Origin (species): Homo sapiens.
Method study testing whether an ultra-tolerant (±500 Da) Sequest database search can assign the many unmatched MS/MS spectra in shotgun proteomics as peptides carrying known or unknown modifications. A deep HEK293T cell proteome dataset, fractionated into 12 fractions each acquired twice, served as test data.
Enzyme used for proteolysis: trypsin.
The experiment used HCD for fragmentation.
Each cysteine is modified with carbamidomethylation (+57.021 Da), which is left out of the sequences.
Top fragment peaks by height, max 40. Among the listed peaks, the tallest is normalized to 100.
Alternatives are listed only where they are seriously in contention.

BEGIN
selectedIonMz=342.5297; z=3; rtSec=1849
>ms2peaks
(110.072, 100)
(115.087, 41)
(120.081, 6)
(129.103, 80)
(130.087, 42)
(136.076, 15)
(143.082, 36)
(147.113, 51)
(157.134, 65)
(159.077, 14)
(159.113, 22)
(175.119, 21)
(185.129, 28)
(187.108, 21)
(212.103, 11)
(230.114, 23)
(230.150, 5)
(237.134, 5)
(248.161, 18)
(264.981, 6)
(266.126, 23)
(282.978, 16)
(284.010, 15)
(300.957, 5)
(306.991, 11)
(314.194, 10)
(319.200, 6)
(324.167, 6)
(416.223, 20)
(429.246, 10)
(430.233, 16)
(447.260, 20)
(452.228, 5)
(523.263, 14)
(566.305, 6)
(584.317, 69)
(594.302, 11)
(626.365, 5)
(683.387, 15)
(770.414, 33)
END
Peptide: LAASVHQATK [0.99]
Molecular formula: C44H76N14O14 | Precursor error: +0.7 ppm | Explained intensity: 83% | Cleavages seen: 8 of 9 | From protein: DNA cross-link repair 1A protein (DCLRE1A, Q6PJP8) | Protein positions: 418-427 | Residues whose order the peaks leave open: L1-A2
Ions assigned: y1 = 147.113; y2 = 248.161; y3 = 319.200; y4 = 447.260; y5 = 584.317; y6 = 683.387; y7 = 770.414; b2 = 185.129; y1-H2O = 129.103; y1-NH3 = 130.087; y2-H2O = 230.150; y4-H2O = 429.246; y4-NH3 = 430.233; y5-H2O = 566.305; a2 = 157.134; internal AA-CO = 115.087; internal AA = 143.082; internal AS = 159.077; internal SV-CO = 159.113; internal SV = 187.108; internal AAS-H2O = 212.103; internal AAS = 230.114; internal VH = 237.134; internal HQ = 266.126; internal SVH = 324.167; internal SVHQ = 452.228; imm(H) = 110.072